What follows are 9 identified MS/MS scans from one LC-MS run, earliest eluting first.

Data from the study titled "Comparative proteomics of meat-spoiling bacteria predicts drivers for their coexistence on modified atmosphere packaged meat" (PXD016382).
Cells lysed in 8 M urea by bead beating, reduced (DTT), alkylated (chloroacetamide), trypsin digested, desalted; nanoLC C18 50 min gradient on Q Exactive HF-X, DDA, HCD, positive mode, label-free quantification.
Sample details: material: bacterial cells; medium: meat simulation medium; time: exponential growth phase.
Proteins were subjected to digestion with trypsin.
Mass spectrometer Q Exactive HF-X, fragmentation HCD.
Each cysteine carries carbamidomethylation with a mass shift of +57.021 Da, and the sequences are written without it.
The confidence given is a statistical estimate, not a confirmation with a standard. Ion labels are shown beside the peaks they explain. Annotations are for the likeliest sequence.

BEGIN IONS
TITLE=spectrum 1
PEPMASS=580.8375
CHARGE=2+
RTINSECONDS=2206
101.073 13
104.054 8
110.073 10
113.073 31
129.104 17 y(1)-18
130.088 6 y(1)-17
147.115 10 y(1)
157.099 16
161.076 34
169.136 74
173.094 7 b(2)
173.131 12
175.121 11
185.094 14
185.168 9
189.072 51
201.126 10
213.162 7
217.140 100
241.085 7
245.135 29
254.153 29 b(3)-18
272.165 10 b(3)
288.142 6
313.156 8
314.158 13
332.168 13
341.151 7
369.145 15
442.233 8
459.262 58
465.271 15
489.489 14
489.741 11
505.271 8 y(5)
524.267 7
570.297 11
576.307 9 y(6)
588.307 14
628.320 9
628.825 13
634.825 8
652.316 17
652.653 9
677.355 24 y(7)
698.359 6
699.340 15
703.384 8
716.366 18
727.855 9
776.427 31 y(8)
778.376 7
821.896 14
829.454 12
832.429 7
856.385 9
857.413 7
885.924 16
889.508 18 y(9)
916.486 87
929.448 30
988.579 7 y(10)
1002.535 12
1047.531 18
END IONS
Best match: ATVIVTAGSVDK
Chance of being right: 90%
Competing matches: -
Calculated mass: 1159.6449 Da; Precursor error: +13.4 ppm; Stretches of unproven order: A1-T2, G8-D11

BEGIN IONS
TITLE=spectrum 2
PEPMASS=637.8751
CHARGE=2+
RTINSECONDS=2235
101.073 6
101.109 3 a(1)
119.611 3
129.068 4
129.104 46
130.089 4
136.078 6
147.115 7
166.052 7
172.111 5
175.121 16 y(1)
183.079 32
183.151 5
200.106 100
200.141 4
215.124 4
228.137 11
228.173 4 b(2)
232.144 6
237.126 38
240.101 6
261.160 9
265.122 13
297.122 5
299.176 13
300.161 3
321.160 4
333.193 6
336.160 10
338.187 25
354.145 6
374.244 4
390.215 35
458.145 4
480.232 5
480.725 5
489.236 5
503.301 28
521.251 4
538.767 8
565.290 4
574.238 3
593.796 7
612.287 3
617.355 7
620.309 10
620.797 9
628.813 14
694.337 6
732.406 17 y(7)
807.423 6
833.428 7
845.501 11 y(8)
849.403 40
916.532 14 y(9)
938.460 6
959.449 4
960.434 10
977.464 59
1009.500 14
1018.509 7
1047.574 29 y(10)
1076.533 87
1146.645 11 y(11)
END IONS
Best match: KVMAINSGSLVR
Chance of being right: 90%
Competing matches: -
Calculated mass: 1273.7176 Da; Precursor error: +14.1 ppm; Stretches of unproven order: N6-V11

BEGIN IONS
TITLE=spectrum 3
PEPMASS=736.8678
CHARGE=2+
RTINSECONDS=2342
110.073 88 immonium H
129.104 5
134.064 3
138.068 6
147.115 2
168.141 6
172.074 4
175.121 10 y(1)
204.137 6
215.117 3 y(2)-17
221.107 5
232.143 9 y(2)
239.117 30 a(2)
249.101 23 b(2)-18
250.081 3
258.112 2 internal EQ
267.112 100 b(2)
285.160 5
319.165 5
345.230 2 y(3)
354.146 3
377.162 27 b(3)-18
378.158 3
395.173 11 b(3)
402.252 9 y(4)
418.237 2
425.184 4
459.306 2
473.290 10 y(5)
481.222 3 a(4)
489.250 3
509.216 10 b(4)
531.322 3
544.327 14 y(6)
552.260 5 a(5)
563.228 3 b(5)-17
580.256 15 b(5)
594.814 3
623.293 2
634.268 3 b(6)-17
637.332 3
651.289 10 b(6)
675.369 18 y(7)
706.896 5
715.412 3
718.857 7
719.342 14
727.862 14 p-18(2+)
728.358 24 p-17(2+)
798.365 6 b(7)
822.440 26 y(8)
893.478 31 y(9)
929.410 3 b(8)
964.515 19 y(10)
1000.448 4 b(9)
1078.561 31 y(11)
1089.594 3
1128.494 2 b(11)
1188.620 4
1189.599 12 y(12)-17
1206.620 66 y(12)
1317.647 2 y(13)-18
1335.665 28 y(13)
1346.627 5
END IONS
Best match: HEQNAAFMAAGIGR
Chance of being right: 99%
Competing matches: -
Calculated mass: 1471.6990 Da; Precursor error: +14.9 ppm; Stretches of unproven order: none

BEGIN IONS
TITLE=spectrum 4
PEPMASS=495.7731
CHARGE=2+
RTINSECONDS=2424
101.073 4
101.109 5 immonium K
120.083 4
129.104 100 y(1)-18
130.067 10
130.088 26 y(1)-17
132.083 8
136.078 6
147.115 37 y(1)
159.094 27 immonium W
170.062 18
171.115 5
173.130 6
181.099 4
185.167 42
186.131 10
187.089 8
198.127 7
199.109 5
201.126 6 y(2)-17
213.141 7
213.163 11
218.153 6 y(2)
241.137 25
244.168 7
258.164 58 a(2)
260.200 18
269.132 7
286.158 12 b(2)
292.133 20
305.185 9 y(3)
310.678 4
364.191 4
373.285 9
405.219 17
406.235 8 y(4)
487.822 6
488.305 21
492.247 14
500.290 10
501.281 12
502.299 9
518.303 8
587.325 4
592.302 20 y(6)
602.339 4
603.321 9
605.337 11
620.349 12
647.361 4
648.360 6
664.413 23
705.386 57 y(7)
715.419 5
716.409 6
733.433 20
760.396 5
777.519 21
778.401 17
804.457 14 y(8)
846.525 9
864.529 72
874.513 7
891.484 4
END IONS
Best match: WVLGETSAK
Chance of being right: 99%
Competing matches: -
Calculated mass: 989.5182 Da; Precursor error: +13.6 ppm; Stretches of unproven order: G4-E5

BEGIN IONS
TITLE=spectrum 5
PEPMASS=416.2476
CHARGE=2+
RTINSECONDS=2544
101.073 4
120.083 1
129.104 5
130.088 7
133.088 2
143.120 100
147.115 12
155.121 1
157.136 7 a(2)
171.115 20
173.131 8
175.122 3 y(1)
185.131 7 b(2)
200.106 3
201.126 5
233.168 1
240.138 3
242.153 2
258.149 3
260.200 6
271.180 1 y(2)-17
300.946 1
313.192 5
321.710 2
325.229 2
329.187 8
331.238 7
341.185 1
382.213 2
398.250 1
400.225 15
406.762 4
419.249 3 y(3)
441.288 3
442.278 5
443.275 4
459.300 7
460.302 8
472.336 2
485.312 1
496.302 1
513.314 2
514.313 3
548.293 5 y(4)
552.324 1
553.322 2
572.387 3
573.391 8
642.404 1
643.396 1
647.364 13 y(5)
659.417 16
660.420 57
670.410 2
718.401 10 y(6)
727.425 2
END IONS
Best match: IAVEMLR
Chance of being right: 90%
Competing matches: -
Calculated mass: 830.4684 Da; Precursor error: +14.7 ppm; Stretches of unproven order: M5-L6

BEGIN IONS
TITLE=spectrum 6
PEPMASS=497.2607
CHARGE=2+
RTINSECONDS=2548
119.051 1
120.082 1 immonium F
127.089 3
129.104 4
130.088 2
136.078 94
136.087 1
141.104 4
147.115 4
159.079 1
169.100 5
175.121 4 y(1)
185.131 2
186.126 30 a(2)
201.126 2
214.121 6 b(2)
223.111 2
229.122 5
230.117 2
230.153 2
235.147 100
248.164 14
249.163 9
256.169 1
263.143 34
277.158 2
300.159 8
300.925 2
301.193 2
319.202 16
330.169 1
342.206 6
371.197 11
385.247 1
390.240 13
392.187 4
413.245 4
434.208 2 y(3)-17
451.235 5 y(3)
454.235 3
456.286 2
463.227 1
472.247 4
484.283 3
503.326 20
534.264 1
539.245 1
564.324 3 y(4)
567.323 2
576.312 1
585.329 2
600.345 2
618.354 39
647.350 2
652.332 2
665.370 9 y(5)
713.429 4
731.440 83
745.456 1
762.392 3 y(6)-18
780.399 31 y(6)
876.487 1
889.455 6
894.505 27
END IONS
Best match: NVDTIFER
Chance of being right: 90%
Competing matches: -
Calculated mass: 992.4927 Da; Precursor error: +14.2 ppm; Stretches of unproven order: N1-V2, F6-E7
Likely also present: VYIDLAATK/2 at m/z 497.29, with 147.115 y(1) | 248.164 y(2) | 263.143 b(2) | 319.202 y(3) | 390.240 y(4) | 503.326 y(5) | 618.354 y(6) | 731.440 y(7) | 894.505 y(8)

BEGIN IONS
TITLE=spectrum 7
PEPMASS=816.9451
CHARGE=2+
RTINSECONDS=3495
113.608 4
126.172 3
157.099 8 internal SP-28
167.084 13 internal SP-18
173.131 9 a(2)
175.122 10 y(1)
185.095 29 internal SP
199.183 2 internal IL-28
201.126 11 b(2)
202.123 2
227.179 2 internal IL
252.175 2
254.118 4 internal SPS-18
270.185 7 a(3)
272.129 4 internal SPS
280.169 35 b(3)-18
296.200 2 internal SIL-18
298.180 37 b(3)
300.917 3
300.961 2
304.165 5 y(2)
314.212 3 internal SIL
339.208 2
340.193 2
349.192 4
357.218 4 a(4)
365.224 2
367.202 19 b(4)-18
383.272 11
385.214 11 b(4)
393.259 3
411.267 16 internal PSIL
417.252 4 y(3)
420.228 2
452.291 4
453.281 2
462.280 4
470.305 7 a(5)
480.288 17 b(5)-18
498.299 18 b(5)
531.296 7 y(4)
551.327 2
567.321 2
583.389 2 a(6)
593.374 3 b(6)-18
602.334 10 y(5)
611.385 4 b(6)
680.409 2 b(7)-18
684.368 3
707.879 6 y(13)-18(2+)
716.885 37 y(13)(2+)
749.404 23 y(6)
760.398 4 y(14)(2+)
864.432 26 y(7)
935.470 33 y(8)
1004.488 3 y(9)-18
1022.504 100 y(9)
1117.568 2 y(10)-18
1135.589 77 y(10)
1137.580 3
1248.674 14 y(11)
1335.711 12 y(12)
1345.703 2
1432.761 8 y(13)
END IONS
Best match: ISPSILSADFANLER
Chance of being right: 99%
Competing matches: -
Calculated mass: 1631.8519 Da; Precursor error: +14.5 ppm; Stretches of unproven order: none

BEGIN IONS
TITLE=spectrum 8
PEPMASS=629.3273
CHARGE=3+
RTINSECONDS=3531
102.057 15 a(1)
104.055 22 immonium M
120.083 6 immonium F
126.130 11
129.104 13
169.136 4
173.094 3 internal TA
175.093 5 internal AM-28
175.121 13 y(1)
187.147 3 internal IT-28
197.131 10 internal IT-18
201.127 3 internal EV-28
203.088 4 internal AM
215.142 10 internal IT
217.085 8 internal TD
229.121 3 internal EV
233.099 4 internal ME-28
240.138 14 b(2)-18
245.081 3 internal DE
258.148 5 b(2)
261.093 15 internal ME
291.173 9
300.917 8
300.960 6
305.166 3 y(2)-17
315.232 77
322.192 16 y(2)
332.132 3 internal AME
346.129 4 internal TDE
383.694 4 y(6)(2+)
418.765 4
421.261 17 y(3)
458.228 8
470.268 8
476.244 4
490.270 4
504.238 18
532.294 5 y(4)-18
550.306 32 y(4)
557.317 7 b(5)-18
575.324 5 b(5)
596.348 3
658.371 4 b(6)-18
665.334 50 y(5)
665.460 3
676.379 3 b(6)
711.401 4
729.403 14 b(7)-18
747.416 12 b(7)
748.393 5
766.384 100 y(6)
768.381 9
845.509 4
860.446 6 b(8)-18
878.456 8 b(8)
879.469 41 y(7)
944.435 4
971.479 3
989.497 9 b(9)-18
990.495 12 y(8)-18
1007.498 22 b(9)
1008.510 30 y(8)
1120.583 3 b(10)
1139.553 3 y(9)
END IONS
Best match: EKFGITAMEITDEVFR
Chance of being right: 99%
Competing matches: -
Calculated mass: 1884.9292 Da; Precursor error: +16.4 ppm; Stretches of unproven order: E1-K2, F3-I5

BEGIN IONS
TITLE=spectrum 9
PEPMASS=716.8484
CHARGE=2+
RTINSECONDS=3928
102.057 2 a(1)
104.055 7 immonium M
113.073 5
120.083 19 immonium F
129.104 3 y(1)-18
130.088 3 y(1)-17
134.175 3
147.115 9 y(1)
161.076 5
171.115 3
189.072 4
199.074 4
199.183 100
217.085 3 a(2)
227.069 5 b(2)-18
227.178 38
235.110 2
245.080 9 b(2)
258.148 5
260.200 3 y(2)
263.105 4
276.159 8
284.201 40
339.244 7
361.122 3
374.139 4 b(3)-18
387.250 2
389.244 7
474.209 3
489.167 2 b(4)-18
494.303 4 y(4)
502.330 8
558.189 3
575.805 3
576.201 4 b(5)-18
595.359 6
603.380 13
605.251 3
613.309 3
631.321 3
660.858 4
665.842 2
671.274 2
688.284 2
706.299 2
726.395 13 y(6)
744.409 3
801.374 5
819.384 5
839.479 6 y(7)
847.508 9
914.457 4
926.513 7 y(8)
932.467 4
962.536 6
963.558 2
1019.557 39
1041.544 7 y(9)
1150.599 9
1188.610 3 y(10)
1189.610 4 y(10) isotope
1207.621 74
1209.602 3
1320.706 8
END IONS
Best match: EDFDSLMTSFLK
Chance of being right: 99%
Competing matches: -
Calculated mass: 1431.6592 Da; Precursor error: +16.1 ppm; Stretches of unproven order: E1-D2, M7-T8, S9-F10
Likely also present: ILGMGDMLTLIEK/2 at m/z 717.40, with 227.178 b(2) | 276.159 y(2) | 284.201 b(3) | 389.244 y(3) | 502.330 y(4) | 603.380 y(5) | 847.508 y(7) | 932.467 b(9) | 962.536 y(8) | 1019.557 y(9) | 1150.599 y(10) | 1207.621 y(11) | 1320.706 y(12)